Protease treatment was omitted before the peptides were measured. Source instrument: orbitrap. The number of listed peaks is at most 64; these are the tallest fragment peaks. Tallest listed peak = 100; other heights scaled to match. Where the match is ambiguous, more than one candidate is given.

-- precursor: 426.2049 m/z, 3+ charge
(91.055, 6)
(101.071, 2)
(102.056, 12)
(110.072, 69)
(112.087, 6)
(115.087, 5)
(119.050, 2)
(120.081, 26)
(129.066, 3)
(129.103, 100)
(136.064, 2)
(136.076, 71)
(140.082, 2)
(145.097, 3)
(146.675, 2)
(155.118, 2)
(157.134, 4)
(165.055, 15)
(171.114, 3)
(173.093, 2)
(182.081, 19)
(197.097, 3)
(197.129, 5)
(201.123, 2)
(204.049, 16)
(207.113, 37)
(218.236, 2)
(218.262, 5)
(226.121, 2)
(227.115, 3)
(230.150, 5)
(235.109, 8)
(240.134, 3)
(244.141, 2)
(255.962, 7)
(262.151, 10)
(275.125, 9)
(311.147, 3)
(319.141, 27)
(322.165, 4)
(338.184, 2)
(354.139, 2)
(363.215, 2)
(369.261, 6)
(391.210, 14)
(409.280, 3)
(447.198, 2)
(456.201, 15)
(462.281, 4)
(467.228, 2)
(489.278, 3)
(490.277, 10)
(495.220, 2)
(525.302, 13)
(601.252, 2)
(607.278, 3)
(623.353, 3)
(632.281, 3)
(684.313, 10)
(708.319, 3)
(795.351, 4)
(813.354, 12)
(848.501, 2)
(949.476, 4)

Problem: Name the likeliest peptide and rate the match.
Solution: TKSFEDIHHY, probability 0.99

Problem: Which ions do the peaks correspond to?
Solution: {"imm(E)": 102.056, "imm(H)": 110.072, "imm(F)": 120.081, "imm(Y)": 136.076, "y(1)": 182.081, "internal SF-CO": 207.113, "b(2)": 230.150, "internal SF": 235.109, "internal HH": 275.125, "y(2)": 319.141, "y(3)": 456.201, "internal EDIH": 495.220, "y(5)": 684.313, "b(6)": 708.319, "y(6)": 813.354}